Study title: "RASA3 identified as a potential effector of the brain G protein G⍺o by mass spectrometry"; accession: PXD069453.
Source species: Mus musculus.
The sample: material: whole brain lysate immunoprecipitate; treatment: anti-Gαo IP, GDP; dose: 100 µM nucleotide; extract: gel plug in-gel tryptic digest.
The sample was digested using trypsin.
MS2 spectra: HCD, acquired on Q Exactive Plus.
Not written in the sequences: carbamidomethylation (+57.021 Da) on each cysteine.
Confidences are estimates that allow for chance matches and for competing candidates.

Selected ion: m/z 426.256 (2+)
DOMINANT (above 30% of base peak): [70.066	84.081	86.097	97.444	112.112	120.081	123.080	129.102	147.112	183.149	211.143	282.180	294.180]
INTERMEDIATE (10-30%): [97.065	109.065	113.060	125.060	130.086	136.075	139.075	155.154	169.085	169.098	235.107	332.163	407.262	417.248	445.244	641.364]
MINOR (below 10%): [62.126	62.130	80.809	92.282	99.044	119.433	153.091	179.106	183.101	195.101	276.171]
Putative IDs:
1. [Delta:H(2)C(2)]-IAAYLFK (90%)
Calculated mass: 850.4953 Da
Share of listed intensity explained: 66%
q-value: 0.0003
Order not fixed by the main ion series: I1-A2
Identified fragments: 84.081 K-NH3 immonium; 86.097 L/I immonium; 112.112 a1; 120.081 F immonium; 129.102 y1-H2O; 130.086 y1-NH3; 136.075 Y immonium; 147.112 y1; 183.149 a2; 211.143 b2; 235.107 int(AY); 276.171 y2-H2O; 282.180 b3; 294.180 y2; 407.262 y3; 417.248 precursor-H2O(2+); 445.244 b4; 641.364 y5